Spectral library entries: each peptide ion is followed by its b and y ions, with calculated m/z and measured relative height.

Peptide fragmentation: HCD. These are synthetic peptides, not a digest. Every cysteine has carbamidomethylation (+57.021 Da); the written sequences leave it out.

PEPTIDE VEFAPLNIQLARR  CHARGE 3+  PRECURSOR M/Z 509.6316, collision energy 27
229.118 18 b2
376.187 3 b3
540.835 28 y9++
576.354 17 y10++
649.888 100 y11++
714.410 20 y12++

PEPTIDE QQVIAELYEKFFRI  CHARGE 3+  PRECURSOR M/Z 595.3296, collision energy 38
132.102 5 y1
257.124 19 b2
288.203 13 y2
355.721 11 y5++
356.193 4 b3
420.242 5 y6++
435.271 26 y3
501.774 44 y7++
558.316 40 y8++
582.340 94 y4
601.824 24 b10++
622.837 18 y9++
658.356 67 y10++
669.357 3 b6
710.435 88 y5
714.898 14 y11++
764.432 35 y12++
839.477 99 y6
1002.541 100 y7
1115.625 37 y8
1202.642 5 b10
1244.667 19 y9
1315.704 28 y10
1428.789 3 y11

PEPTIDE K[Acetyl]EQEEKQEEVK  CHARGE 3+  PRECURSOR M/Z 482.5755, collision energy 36
147.113 100 y1
246.181 83 y2
300.155 51 b2
375.224 13 y3
380.714 10 y6++
428.214 33 b3
445.235 6 y7++
471.730 3 b7++
504.266 29 y4
509.756 1 y8++
536.251 6 b8++
557.257 19 b4
573.786 7 y9++
600.773 3 b9++
632.325 37 y5
638.307 10 y10++
686.299 10 b5
760.420 18 y6
814.394 4 b6
889.463 12 y7
942.453 5 b7
1018.505 13 y8
1071.495 3 b8
1200.538 3 b9

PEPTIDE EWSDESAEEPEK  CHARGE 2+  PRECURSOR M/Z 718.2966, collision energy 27
147.113 7 y1
276.155 3 y2
316.129 16 b2
373.208 74 y3
403.161 4 b3
502.251 21 y4
518.188 3 b4
560.736 3 y10++
631.293 21 y5
647.231 2 b5
653.775 3 y11++
702.330 32 y6
789.362 76 y7
918.405 32 y8
1033.432 34 y9
1120.464 100 y10

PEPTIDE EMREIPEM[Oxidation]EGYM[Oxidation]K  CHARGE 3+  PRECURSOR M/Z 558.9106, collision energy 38
147.113 19 y1
257.620 2 y4++
294.148 24 y2
322.141 11 y5++
330.163 2 b5++
378.689 7 b6++
395.659 1 y6++
417.191 30 b3
457.212 6 y3
460.180 2 y7++
508.707 9 y8++
514.233 28 y4
546.234 95 b4
643.276 21 y5
659.318 100 b5
756.371 4 b6
773.341 15 y12++
790.311 13 y6
885.413 32 b7
919.354 4 y7
1016.406 2 y8
1032.449 1 b8

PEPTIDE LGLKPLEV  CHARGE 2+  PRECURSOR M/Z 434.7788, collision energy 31
118.086 82 y1
171.113 36 b2
247.129 12 y2
284.197 9 b3
360.213 8 y3
412.292 6 b4
457.266 100 y4
509.345 20 b5
585.361 25 y5
622.429 43 b6
698.445 14 y6
751.471 41 b7
755.466 47 y7